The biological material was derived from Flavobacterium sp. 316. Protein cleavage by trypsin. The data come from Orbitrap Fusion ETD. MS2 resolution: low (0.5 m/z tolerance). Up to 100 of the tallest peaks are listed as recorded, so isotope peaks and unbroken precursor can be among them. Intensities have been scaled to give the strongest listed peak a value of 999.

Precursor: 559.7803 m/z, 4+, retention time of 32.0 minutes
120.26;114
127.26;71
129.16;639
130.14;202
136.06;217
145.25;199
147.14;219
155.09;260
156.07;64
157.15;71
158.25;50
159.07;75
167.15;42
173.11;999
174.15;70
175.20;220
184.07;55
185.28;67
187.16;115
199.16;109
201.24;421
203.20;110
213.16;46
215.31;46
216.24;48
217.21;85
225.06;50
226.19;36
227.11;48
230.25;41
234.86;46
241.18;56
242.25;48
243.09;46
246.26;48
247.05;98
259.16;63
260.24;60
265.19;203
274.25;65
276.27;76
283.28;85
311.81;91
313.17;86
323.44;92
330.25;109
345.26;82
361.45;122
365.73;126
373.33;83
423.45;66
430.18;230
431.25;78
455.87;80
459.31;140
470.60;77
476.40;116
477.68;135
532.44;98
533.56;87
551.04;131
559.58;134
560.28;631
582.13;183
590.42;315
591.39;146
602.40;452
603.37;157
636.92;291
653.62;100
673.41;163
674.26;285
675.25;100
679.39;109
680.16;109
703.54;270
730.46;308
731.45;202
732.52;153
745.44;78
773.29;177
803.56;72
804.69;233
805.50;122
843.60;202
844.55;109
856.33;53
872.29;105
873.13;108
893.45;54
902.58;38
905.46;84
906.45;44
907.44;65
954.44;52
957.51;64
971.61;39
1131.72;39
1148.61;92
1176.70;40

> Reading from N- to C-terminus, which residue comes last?
The residue is arginine (R).

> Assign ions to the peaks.
175.20 = y1, 274.25 = y2, 373.33 = y3, 187.16 = y3++, 602.40 = y6, 730.46 = y7, 365.73 = y7++, 843.60 = y8, 971.61 = y9, 201.24 = b2, 330.25 = b3, 157.15 = y1-H2O, 173.11 = a2, 551.04 = b10-H2O++ or y10-H2O++, 120.26 = imm(F), 136.06 = imm(Y), 603.37 = y6 M+1, 844.55 = y8 M+1

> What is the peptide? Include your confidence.
AEEYGSHDKTFQIKGDGVVR
Confidence: high

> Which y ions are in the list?
y1, y2, y3, y6, y7, y8 and y9.

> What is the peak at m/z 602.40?
At m/z 602.40: y6, corresponding to the last 6 residues (GDGVVR), charge 1+.